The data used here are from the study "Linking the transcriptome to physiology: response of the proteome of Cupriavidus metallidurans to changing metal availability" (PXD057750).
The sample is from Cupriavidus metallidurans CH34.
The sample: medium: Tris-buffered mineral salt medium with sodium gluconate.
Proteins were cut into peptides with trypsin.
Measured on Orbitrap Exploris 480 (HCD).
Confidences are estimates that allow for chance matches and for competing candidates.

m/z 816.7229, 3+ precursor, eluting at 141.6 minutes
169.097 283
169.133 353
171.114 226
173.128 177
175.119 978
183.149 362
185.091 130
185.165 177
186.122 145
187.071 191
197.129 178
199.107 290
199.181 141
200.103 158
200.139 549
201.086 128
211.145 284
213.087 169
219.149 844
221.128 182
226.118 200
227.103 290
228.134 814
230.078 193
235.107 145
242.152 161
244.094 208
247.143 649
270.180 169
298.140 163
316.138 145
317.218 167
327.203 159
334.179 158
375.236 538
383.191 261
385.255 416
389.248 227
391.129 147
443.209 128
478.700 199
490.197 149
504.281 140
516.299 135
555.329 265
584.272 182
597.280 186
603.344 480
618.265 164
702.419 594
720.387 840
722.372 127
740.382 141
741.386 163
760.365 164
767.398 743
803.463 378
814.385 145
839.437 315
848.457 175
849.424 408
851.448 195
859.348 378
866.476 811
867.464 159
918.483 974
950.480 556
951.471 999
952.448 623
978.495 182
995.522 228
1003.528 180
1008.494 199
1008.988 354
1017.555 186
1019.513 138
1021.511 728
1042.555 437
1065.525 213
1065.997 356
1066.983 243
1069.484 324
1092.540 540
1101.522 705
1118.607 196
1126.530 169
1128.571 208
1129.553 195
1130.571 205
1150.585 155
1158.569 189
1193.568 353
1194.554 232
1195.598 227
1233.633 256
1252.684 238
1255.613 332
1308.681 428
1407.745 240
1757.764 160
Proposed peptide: unassigned
Precursor neutral mass: 2447.147 Da